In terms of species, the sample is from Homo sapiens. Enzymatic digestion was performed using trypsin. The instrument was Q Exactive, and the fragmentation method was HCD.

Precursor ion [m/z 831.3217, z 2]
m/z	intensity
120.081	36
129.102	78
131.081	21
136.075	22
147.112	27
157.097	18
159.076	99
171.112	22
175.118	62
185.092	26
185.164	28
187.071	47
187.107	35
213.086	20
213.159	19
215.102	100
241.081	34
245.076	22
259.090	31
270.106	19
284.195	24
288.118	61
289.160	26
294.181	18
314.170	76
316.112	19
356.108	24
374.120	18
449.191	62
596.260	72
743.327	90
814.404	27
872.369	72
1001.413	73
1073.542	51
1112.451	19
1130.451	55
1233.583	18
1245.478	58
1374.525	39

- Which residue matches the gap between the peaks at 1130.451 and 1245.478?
  Observed difference: 115.027. Matching residue: aspartate (D). Residue mass: 115.027.

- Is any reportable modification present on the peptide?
  Yes, specifically carbamidomethylation on C11.

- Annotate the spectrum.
  - 175.118: y(1)
- 289.160: y(2)
- 449.191: y(3)
- 596.260: y(4)
- 743.327: y(5)
- 872.369: y(6)
- 1001.413: y(7)
- 1130.451: y(8)
- 1245.478: y(9)
- 1374.525: y(10)
- 159.076: b(2)
- 288.118: b(3)
- 1112.451: y(8)-18
- 270.106: b(3)-18
- 131.081: a(2)
- 187.071: internal GE
- 241.081: internal EE-18
- 245.076: internal ED
- 259.090: internal EE
- 316.112: internal GEE
- 356.108: internal EED-18
- 374.120: internal EED
- 120.081: Imm-F

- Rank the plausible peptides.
  TGEEDEEEFFC(+57.02)NR
Estimated confidence: secure

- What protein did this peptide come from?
  E3 SUMO-protein ligase RanBP2 (RANBP2, P49792), residues 1186 to 1198.

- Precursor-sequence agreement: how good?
  From the calculated m/z, 831.3228, an error of -1.4 ppm follows.

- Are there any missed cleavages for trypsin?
  Zero.

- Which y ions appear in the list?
  y1, y2, y3, y4, y5, y6, y7, y8, y9 and y10.